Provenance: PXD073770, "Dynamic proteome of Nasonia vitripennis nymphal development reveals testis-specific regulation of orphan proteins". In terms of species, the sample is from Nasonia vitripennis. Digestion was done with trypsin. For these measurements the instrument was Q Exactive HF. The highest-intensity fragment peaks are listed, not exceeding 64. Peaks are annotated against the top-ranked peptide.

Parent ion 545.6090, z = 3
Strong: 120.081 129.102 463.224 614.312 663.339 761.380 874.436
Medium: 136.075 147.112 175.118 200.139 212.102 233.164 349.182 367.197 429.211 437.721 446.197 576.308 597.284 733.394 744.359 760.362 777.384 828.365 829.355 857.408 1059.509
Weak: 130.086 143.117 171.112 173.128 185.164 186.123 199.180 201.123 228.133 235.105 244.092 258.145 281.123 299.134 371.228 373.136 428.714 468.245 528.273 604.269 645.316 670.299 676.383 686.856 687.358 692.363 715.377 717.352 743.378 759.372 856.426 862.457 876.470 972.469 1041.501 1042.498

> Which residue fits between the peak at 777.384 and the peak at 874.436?
Gap of 97.052 observed, consistent with residue mass 97.053 for proline (P).

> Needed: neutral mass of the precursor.
Computed: 1633.805 Da. Method: (m/z − 1.00728) × 3.

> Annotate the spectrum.
120.081 (immonium F), 173.128 (internal SI-CO), 175.118 (y1), 200.139 (internal IN-CO), 201.123 (internal SI), 212.102 (internal PN), 228.133 (internal IN), 244.092 (internal EN), 281.123 (internal PNS-H2O), 299.134 (internal PNS), 349.182 (y3), 371.228 (b3), 373.136 (internal ENE), 428.714 (y8-H2O^2), 429.211 (y8-NH3^2), 437.721 (y8^2), 446.197 (y4-NH3), 463.224 (y4), 468.245 (b4-NH3), 576.308 (y5), 597.284 (b5-NH3), 614.312 (b5), 663.339 (y6), 744.359 (b6-NH3), 759.372 (y7-H2O), 760.362 (y7-NH3), 761.380 (b6), 777.384 (y7), 856.426 (y8-H2O), 857.408 (y8-NH3), 874.436 (y8), 972.469 (b8), 1041.501 (b9-H2O), 1042.498 (b9-H2O 13C), 1059.509 (b9)

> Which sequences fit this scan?
KLENEFPNSINSSR, 99%

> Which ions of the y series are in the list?
y1, y3, y4, y5, y6, y7 and y8.

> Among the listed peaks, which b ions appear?
b3, b5, b6, b8 and b9.

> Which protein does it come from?
(S)-3-amino-2-methylpropionate transaminase (A0A7M7LMN5), residues 413 to 426.

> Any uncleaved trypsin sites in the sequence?
Cleavage did not occur after K1; the total is 1.